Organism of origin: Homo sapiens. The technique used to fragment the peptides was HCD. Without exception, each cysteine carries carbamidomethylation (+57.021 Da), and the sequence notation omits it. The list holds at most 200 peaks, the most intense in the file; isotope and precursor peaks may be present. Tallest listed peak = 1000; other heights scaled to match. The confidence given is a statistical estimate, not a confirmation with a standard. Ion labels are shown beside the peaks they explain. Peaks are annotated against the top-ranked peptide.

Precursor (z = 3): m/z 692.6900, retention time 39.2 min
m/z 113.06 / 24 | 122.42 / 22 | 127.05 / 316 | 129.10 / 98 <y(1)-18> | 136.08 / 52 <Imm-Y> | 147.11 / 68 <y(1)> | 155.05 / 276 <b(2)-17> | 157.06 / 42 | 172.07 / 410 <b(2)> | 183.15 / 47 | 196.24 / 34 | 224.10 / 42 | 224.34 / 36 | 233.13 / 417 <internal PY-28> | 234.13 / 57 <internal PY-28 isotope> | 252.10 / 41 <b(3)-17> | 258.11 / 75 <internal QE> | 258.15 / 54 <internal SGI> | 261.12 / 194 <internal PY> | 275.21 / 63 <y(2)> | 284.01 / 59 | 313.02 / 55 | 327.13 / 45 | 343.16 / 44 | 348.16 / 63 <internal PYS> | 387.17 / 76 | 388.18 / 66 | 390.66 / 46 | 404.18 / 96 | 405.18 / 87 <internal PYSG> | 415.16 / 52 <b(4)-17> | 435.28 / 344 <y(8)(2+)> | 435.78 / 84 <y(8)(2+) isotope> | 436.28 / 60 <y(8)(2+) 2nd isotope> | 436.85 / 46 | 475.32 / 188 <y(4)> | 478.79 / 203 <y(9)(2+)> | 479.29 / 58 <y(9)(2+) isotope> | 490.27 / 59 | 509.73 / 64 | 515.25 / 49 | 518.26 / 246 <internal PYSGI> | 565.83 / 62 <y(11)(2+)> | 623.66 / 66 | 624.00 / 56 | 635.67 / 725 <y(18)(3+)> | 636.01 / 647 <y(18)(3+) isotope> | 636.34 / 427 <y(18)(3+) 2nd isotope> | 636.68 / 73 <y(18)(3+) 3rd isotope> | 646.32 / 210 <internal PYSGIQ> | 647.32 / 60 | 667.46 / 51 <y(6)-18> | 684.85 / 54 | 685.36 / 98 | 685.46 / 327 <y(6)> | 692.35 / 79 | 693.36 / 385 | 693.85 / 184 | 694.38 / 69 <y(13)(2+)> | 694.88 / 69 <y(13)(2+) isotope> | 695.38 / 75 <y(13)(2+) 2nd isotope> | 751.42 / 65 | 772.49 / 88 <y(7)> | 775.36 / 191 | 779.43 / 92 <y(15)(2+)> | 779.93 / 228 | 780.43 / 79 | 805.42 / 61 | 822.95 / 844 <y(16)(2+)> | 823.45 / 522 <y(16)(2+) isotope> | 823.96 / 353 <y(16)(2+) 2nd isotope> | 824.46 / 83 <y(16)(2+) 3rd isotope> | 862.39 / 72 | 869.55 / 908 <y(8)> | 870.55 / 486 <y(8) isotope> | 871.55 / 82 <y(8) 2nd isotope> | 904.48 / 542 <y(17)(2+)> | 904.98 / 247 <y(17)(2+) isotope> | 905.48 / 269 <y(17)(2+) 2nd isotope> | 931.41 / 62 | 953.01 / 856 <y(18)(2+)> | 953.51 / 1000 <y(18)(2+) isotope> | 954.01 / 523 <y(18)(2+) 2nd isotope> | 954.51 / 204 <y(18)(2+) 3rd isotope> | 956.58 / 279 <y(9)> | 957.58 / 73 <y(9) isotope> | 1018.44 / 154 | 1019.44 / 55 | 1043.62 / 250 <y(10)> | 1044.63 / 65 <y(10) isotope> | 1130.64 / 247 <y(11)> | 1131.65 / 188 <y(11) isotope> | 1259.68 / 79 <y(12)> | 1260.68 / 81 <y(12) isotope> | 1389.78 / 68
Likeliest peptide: GNPYSGIQESSSPSPLSIKK
Reliability: highly likely, 90%
Mods: none
Error: -2.6 ppm
Share of listed intensity explained: 81%